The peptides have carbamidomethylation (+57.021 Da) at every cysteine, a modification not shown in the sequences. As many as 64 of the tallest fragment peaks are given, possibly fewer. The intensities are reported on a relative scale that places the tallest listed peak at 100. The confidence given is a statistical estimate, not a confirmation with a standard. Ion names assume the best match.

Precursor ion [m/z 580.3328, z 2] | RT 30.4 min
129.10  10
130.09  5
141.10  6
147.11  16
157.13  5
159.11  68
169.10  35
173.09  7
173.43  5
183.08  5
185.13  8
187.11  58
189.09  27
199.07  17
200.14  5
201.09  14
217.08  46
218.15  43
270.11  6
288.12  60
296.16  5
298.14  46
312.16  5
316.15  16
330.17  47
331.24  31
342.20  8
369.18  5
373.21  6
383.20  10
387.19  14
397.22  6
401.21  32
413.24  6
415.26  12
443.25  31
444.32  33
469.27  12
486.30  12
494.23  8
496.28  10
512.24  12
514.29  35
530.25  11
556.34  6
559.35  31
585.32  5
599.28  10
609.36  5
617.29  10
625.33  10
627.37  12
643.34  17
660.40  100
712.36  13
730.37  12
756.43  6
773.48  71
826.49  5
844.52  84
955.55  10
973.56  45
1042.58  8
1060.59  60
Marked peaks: 147.11 [y1] | 218.15 [y2] | 331.24 [y3] | 444.32 [y4] | 559.35 [y5] | 660.40 [y6] | 773.48 [y7] | 844.52 [y8] | 973.56 [y9] | 1060.59 [y10] | 187.11 [b2] | 316.15 [b3] | 387.19 [b4] | 129.10 [y1-H2O] | 130.09 [y1-NH3] | 200.14 [y2-H2O] | 955.55 [y9-H2O] | 1042.58 [y10-H2O] | 169.10 [b2-H2O] | 298.14 [b3-H2O] | 369.18 [b4-H2O] | 159.11 [a2] | 157.13 [internal-AL-CO] | 173.09 [internal-EA-CO] | 183.08 [internal-EA-H2O] | 185.13 [internal-AL] | 189.09 [internal-SE-CO] | 199.07 [internal-SE-H2O] | 201.09 [internal-EA] | 217.08 [internal-SE] | 270.11 [internal-SEA-H2O] | 288.12 [internal-SEA] | 312.16 [internal-LTD-H2O] | 330.17 [internal-LTD] | 342.20 [internal-DLI] | 401.21 [internal-SEAL] | 413.24 [internal-DLIA] | 443.25 [internal-LTDL]
Likeliest peptide: VSEALTDLIAK, probability 0.99
Modified residues: none
Theoretical neutral mass: 1158.6496 Da
Intensity explained: 81%
Backbone bonds with an ion: 10 of 10
Protein: Elongation factor Ts (tsf, Q8R600)
Order taken from the database: none

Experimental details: The sample comes from Fusobacterium nucleatum subsp. nucleatum ATCC 23726. The digest was prepared with trypsin. Tandem mass spectra were obtained on Orbitrap Fusion by means of HCD fragmentation.